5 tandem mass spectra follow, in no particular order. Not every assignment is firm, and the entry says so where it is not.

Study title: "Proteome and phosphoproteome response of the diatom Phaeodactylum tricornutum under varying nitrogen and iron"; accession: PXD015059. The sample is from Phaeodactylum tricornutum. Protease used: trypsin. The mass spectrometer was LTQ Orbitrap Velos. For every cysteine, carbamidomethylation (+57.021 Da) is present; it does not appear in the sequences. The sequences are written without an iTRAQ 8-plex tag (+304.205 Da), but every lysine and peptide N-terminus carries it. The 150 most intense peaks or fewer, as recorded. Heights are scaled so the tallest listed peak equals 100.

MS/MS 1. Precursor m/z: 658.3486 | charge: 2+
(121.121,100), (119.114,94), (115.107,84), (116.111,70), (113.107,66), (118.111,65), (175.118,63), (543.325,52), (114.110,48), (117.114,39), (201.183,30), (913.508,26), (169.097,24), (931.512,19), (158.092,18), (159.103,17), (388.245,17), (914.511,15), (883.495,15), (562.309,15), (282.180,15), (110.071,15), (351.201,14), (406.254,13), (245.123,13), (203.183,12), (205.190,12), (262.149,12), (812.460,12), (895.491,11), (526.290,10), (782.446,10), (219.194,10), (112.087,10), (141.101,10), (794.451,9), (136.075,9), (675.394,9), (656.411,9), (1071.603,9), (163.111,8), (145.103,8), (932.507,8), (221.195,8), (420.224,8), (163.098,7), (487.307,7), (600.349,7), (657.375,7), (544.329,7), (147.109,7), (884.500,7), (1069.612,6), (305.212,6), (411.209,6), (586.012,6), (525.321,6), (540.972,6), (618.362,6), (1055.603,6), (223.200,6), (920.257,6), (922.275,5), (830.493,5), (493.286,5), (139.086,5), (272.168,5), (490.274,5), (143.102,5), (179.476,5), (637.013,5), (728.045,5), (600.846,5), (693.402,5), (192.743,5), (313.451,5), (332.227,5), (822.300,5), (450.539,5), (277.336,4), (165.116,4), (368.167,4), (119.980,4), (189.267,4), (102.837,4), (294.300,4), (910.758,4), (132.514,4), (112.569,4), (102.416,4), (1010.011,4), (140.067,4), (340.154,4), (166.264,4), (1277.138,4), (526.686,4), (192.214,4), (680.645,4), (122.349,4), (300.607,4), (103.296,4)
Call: TSS[Phospho]LPAISR (confidence 80%); or other (confidence 20%)
Explained peaks:
* 112.087 = Imm-R-NH3
* 113.107 = reporter ion
* 114.110 = reporter ion
* 115.107 = reporter ion
* 116.111 = reporter ion
* 117.114 = reporter ion
* 118.111 = reporter ion
* 119.114 = reporter ion
* 121.121 = reporter ion
* 158.092 = y1-NH3
* 175.118 = y1
* 245.123 = y2-NH3
* 262.149 = y2
* 272.168 = y5 2+
* 282.180 = int. LPA
* 305.212 = tag ion
* 406.254 = b1
* 493.286 = b2
* 525.321 = y5-H2O
* 526.290 = y5-NH3
* 543.325 = y5
* 544.329 = y5 iso1
* 562.309 = b3-H3PO4
* 656.411 = y6
* 675.394 = b4-H3PO4
* 812.460 = y8-H3PO4

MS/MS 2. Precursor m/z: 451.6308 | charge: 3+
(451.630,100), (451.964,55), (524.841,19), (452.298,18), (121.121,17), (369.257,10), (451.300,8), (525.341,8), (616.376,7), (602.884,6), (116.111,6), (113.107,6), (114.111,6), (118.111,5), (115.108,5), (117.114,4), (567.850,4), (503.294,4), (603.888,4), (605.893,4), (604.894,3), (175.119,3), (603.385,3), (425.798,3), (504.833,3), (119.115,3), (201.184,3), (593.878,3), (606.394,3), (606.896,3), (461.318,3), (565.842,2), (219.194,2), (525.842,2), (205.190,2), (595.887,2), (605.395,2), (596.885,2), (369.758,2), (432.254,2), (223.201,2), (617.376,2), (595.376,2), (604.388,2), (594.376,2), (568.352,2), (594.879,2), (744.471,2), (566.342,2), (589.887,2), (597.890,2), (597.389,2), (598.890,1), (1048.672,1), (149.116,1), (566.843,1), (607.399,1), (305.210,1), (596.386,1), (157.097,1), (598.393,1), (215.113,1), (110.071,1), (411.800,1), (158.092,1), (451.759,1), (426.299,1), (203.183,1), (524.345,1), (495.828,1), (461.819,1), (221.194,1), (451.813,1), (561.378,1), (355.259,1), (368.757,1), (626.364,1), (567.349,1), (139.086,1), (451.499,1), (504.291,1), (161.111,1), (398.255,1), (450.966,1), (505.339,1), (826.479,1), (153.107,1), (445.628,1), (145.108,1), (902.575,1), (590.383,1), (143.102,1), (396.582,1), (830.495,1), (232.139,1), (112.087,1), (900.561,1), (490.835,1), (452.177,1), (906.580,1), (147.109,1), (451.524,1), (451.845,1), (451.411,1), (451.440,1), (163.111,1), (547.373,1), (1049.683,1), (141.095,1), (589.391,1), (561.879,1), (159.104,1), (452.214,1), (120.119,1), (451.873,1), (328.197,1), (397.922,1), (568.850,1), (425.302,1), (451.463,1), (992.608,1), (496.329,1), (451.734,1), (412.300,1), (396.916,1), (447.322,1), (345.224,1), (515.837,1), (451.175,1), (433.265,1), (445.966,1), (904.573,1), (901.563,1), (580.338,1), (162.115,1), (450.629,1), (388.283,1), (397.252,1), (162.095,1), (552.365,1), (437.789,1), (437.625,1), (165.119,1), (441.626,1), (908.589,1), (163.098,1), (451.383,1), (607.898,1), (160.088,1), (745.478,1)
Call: KLASLGR (confidence 95%)
Mods: only the fixed ones
Share of listed intensity explained: 47%
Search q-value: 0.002
Protein: 60S ribosomal protein L7a (PHATRDRAFT_23079, B7GA10)
Explained peaks:
* 112.087 = Imm-R-NH3
* 113.107 = reporter ion
* 114.111 = reporter ion
* 115.108 = reporter ion
* 116.111 = reporter ion
* 117.114 = reporter ion
* 118.111 = reporter ion
* 119.115 = reporter ion
* 120.119 = reporter ion
* 121.121 = reporter ion
* 158.092 = y1-NH3
* 175.119 = y1
* 215.113 = y2-NH3
* 232.139 = y2
* 305.210 = tag ion
* 328.197 = y3-NH3
* 345.224 = y3
* 369.257 = b1 2+
* 369.758 = b1 2+ iso1
* 425.798 = b2 2+
* 426.299 = b2 2+ iso1
* 432.254 = y4
* 445.628 = parent-H2O 3+
* 445.966 = parent-H2O 3+ iso1
* 451.630 = parent 3+
* 461.318 = b3 2+
* 461.819 = b3 2+ iso1
* 495.828 = b4-H2O 2+
* 496.329 = b4-H2O 2+ iso1
* 503.294 = y5
* 504.833 = b4 2+
* 505.339 = b4 2+ iso1
* 552.365 = b5-H2O 2+
* 561.378 = b5 2+
* 561.879 = b5 2+ iso1
* 589.887 = b6 2+
* 590.383 = b6 2+ iso1
* 616.376 = y6
* 617.376 = y6 iso1

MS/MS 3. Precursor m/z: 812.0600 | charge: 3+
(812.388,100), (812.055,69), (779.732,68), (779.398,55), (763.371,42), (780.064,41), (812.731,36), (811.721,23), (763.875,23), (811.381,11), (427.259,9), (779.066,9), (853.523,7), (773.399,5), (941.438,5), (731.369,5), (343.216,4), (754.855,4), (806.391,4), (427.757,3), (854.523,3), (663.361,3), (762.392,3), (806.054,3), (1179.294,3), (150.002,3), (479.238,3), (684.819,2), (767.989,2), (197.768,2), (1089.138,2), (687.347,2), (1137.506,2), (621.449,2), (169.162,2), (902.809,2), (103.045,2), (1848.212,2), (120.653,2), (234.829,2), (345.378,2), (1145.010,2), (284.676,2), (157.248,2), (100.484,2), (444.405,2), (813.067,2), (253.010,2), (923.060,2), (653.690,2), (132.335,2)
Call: DGSVYDSEGSLS[Phospho]PAPKH (confidence 40%); or other (confidence 60%)
Explained peaks:
* 343.216 = y3 2+
* 427.259 = y5 2+
* 427.757 = y5 2+ iso1
* 663.361 = b4
* 779.398 = parent-H3PO4 3+
* 779.732 = parent-H3PO4 3+ iso1
* 780.064 = parent-H3PO4 3+ iso2
* 806.054 = parent-H2O 3+
* 806.391 = parent-H2O 3+ iso1
* 812.055 = parent 3+
* 812.388 = parent 3+ iso1
* 853.523 = y5
* 854.523 = y5 iso1
* 941.438 = b6

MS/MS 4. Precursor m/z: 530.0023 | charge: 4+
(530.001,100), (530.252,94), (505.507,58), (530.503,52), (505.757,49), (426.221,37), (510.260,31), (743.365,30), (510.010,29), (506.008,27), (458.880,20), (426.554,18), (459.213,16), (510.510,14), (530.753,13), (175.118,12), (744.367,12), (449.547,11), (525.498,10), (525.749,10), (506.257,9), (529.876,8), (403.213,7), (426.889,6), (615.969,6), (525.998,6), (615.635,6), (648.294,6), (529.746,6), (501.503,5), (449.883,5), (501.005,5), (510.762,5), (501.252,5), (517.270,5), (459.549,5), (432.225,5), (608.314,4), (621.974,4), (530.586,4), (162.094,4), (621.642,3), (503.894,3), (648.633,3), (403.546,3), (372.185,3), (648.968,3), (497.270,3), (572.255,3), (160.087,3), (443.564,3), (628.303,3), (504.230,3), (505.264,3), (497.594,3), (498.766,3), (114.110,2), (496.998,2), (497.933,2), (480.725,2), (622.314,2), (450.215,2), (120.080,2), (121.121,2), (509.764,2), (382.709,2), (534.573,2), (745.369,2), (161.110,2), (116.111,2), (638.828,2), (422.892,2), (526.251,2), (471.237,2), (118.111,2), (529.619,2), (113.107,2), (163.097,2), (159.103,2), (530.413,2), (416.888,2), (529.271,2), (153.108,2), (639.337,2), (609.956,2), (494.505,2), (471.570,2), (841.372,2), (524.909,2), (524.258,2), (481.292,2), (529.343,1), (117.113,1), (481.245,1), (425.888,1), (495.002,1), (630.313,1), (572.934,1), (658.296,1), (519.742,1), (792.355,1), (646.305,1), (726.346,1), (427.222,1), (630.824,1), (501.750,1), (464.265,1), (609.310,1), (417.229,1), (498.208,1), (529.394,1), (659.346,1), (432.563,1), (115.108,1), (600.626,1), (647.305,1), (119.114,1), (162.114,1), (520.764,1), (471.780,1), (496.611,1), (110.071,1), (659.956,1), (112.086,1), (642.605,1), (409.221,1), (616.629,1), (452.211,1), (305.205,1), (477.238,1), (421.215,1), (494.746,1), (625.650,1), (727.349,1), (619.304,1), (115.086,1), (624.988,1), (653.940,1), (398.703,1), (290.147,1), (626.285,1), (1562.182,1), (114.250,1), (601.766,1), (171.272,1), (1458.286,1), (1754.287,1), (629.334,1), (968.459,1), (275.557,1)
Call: STDRESARS[Phospho]PENLDR (confidence 65%); or STDRES[Phospho]ARSPENLDR (confidence 10%); or other (confidence 25%)
These differ only in where the modification sits.
Explained peaks for the first candidate:
* 112.086 = Imm-R-NH3
* 113.107 = reporter ion
* 114.110 = reporter ion
* 115.108 = reporter ion
* 116.111 = reporter ion
* 117.113 = reporter ion
* 118.111 = reporter ion
* 119.114 = reporter ion
* 121.121 = reporter ion
* 175.118 = y1
* 290.147 = y2
* 372.185 = y6 2+
* 382.709 = b4 2+
* 403.213 = b8 3+
* 403.546 = b8 3+ iso1
* 458.880 = b9 3+
* 459.213 = b9 3+ iso1
* 459.549 = b9 3+ iso2
* 503.894 = y12 3+
* 504.230 = y12 3+ iso1
* 505.507 = parent-H3PO4 4+
* 505.757 = parent-H3PO4 4+ iso1
* 506.008 = parent-H3PO4 4+ iso2
* 506.257 = parent-H3PO4 4+ iso3
* 517.270 = y4
* 525.498 = parent-H2O 4+
* 525.749 = parent-NH3 4+
* 525.998 = parent-NH3 4+ iso1
* 526.251 = parent-NH3 4+ iso2
* 530.001 = parent 4+
* 530.252 = parent 4+ iso1
* 530.503 = parent 4+ iso2
* 530.753 = parent 4+ iso3
* 572.255 = b12 3+
* 608.314 = b3
* 609.956 = b13 3+
* 628.303 = y5-H2O
* 638.828 = b9-H3PO4 2+
* 646.305 = y5
* 648.294 = b14 3+
* 648.633 = b14 3+ iso1
* 648.968 = b14 3+ iso2
* 726.346 = y6-NH3
* 727.349 = y6-NH3 iso1
* 743.365 = y6
* 744.367 = y6 iso1
* 745.369 = y6 iso2
* 792.355 = b11-NH3 2+

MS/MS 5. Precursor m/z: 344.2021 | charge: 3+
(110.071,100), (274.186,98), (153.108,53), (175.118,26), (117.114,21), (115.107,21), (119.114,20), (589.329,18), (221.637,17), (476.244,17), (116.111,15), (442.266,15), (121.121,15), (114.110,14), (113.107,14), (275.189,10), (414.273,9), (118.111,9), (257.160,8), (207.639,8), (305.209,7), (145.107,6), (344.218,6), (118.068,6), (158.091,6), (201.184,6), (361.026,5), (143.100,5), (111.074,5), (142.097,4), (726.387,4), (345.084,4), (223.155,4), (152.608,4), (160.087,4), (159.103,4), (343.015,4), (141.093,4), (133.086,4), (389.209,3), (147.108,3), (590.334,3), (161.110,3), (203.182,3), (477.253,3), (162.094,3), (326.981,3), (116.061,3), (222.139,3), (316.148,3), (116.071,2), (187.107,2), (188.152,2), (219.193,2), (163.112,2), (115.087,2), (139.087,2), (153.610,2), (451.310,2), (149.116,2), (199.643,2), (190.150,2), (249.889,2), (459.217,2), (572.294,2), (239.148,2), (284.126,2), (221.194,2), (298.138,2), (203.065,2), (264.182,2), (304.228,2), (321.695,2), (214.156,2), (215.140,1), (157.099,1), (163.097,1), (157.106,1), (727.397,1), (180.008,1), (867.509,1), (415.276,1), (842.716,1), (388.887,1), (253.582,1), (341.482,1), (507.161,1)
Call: no reliable match